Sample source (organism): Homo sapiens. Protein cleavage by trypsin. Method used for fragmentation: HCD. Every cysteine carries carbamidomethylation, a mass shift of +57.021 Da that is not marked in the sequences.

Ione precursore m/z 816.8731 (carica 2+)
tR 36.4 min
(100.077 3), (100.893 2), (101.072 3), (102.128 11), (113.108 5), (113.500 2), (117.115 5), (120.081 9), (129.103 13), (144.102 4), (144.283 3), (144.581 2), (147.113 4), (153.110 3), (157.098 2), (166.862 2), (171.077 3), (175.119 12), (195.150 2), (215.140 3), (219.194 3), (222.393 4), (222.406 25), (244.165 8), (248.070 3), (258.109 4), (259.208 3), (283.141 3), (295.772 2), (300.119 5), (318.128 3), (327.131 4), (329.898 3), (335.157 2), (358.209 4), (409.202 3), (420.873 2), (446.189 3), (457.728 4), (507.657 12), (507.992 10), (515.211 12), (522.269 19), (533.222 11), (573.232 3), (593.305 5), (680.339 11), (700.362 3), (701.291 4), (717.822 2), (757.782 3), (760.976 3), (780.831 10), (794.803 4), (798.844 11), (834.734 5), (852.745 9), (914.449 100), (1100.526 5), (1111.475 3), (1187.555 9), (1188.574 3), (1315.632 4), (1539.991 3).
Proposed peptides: {"STEQSWPHSAPYSR": "99%"}
PTMs: none | Formula: C71H101N21O24 | Error: -0.7 ppm | Intensity explained: 50% | Cleavages seen: 9 of 13 | Precursor neutral mass: 1631.732 Da
Peak assignments:
(100.077 3) = none, (100.893 2) = none, (101.072 3) = Q immonium, (102.128 11) = none, (113.108 5) = none, (113.500 2) = none, (117.115 5) = none, (120.081 9) = none, (129.103 13) = none, (144.102 4) = none, (144.283 3) = none, (144.581 2) = none, (147.113 4) = none, (153.110 3) = none, (157.098 2) = none, (166.862 2) = none, (171.077 3) = b2-H2O, (175.119 12) = y1, (195.150 2) = none, (215.140 3) = none, (219.194 3) = none, (222.393 4) = none, (222.406 25) = none, (244.165 8) = none, (248.070 3) = none, (258.109 4) = internal EQ, (259.208 3) = none, (283.141 3) = none, (295.772 2) = none, (300.119 5) = b3-H2O, (318.128 3) = b3, (327.131 4) = none, (329.898 3) = none, (335.157 2) = none, (358.209 4) = none, (409.202 3) = y7²⁺, (420.873 2) = none, (446.189 3) = b4, (457.728 4) = y8²⁺, (507.657 12) = none, (507.992 10) = none, (515.211 12) = b5-H2O, (522.269 19) = y4, (533.222 11) = b5, (573.232 3) = none, (593.305 5) = y5, (680.339 11) = y6, (700.362 3) = none, (701.291 4) = b6-H2O, (717.822 2) = none, (757.782 3) = none, (760.976 3) = none, (780.831 10) = none, (794.803 4) = none, (798.844 11) = none, (834.734 5) = none, (852.745 9) = none, (914.449 100) = y8, (1100.526 5) = y9, (1111.475 3) = b10, (1187.555 9) = y10, (1188.574 3) = none, (1315.632 4) = y11, (1539.991 3) = none.